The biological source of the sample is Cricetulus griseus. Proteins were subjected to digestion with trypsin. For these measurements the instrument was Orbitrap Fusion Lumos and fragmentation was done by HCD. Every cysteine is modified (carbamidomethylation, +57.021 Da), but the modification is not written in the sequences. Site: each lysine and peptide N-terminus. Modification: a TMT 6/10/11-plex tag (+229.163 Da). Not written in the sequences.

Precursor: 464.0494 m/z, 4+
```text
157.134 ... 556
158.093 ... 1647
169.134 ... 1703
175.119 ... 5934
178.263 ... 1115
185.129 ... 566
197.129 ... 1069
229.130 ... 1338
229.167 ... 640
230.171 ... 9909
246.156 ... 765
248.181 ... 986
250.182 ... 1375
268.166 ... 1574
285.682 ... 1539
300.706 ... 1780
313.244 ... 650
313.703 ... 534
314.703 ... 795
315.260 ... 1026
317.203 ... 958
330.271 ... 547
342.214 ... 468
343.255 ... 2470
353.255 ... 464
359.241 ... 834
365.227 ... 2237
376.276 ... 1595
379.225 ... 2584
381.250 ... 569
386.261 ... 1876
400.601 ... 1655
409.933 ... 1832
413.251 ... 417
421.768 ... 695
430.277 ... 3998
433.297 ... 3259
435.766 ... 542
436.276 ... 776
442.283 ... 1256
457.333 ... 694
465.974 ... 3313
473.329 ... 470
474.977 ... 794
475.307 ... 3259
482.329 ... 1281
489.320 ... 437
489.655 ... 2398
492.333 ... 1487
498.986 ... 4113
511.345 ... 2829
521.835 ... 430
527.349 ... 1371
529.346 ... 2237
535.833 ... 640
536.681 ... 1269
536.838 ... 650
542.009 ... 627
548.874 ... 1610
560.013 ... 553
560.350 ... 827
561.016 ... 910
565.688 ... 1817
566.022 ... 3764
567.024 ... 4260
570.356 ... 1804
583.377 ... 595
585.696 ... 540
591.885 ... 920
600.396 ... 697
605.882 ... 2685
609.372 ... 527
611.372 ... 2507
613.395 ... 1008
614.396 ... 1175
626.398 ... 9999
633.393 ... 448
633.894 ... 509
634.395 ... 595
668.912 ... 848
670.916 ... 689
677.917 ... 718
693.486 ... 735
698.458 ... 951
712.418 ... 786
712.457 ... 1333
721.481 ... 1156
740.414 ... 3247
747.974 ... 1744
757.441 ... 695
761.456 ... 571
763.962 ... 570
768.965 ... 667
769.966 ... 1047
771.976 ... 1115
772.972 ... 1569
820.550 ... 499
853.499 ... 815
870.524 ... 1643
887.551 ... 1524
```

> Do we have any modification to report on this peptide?
No reportable modification.

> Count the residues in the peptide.
The peptide is 12 residues long.

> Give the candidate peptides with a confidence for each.
LREELKPVALAR, 99%

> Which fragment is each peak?
y1 (175.119) | y2 (246.156) | y3 (359.241) | y4 (430.277) | y5 (529.346) | y6 (626.398) | y6^2 (313.703) | y7^2 (492.333) | y8^2 (548.874) | y9^2 (613.395) | y10^2 (677.917) | b1 (343.255) | b2^2 (250.182) | b3^2 (314.703) | b4 (757.441) | b4^2 (379.225) | b5 (870.524) | b5^2 (435.766) | b6^2 (614.396) | b6^3 (409.933) | b7^3 (442.283) | b8^2 (712.457) | b8^3 (475.307) | b9^2 (747.974) | b9^3 (498.986) | b10^3 (536.681) | y1-NH3 (158.093) | y2-NH3 (229.130) | y3-NH3 (342.214) | y4-NH3 (413.251) | y6-NH3 (609.372) | y10-H2O^2 (668.912) | b2-NH3 (482.329) | b3-NH3 (611.372) | b4-NH3 (740.414) | b5-NH3 (853.499) | b6-NH3^2 (605.882) | a1 (315.260) | int(AL-CO) (157.134) | int(PV-CO) (169.134) | int(AL) (185.129) | int(PV) (197.129) | int(PVA) (268.166) | int(PVAL) (381.250) | int(ELK) (600.396) | whole tag (230.171)
Probable second peptide in the scan: IPAPLVHGK (3+, m/z 463.97): y1 (376.276) | y2 (433.297) | b3 (511.345) | y3 (570.356) | b5 (721.481) | b6 (820.550)